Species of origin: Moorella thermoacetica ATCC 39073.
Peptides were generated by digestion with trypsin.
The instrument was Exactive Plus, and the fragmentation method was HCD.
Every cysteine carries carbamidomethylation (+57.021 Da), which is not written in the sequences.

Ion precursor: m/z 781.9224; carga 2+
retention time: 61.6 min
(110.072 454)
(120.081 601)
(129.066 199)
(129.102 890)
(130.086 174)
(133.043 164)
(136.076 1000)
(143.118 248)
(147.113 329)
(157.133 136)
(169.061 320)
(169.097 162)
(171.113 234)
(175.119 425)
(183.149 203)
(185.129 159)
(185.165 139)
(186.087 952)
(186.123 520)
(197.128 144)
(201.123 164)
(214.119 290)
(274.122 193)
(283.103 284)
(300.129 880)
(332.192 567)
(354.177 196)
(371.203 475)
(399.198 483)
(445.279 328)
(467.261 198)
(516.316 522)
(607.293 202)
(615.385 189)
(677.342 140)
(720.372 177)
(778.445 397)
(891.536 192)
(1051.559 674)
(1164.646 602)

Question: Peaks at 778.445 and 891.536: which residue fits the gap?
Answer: A difference of 113.091 is observed; it matches leucine or isoleucine (L/I), residue mass 113.084.

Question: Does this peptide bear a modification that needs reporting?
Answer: No reportable modification.

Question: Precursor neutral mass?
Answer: The expression (m/z − 1.00728) × 2 evaluates to 1561.830 Da.

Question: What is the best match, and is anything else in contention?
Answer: GQNVICIYVAIGQK
Posterior probability: 99%

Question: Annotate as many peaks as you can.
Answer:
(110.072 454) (n/a)
(120.081 601) (n/a)
(129.066 199) (n/a)
(129.102 890) (y1-H2O)
(130.086 174) (y1-NH3)
(133.043 164) (imm(C(cam)))
(136.076 1000) (imm(Y))
(143.118 248) (int. VA-CO)
(147.113 329) (y1)
(157.133 136) (int. AI-CO)
(169.061 320) (b2-NH3)
(169.097 162) (n/a)
(171.113 234) (int. VA)
(175.119 425) (n/a)
(183.149 203) (n/a)
(185.129 159) (int. AI)
(185.165 139) (n/a)
(186.087 952) (b2)
(186.123 520) (int. NV-CO)
(197.128 144) (n/a)
(201.123 164) (n/a)
(214.119 290) (int. NV)
(274.122 193) (int. IC)
(283.103 284) (b3-NH3)
(300.129 880) (b3)
(332.192 567) (y3)
(354.177 196) (n/a)
(371.203 475) (a4)
(399.198 483) (b4)
(445.279 328) (y4)
(467.261 198) (n/a)
(516.316 522) (y5)
(607.293 202) (n/a)
(615.385 189) (y6)
(677.342 140) (n/a)
(720.372 177) (n/a)
(778.445 397) (y7)
(891.536 192) (y8)
(1051.559 674) (y9)
(1164.646 602) (y10)

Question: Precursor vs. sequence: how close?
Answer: The error is +1.0 ppm, given a calculated m/z of 781.9216.